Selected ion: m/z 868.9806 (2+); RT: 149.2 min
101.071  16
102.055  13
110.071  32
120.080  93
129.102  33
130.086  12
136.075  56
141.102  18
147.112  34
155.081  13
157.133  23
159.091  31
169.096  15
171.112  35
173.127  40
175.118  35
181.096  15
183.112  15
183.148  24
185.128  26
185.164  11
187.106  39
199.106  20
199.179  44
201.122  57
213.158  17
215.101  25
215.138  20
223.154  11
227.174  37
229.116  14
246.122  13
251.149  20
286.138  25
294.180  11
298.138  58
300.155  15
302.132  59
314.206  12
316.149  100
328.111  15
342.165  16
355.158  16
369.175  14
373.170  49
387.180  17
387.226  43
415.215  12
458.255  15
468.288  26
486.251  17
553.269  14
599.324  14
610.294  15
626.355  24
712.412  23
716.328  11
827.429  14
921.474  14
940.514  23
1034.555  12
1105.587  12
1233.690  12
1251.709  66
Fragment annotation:
147.11,y1
468.29,y4
599.32,y5
712.41,y6
827.43,y7
940.51,y8
1251.71,y11
626.36,y11²⁺
201.12,b2
316.15,b3
415.22,b4
486.25,b5
129.10,y1-H2O
130.09,y1-NH3
314.21,y3-NH3
1233.69,y11-H2O
183.11,b2-H2O
298.14,b3-H2O
173.13,a2
458.26,a5
286.14,internal DVA
302.13,internal SDV
373.17,internal SDVA
110.07,H immonium
Peptide: LSDVAPTLLDLMHLAK
Certainty: 99%
Mods: none
Theoretical neutral mass: 1735.9542 Da
Mass error: -4.4 ppm
Bond coverage: 10 of 15
Precursor neutral mass: 1735.947 Da

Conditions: Peptides were produced with trypsin as the protease. Fragmentation was carried out by HCD, with Q Exactive as the instrument.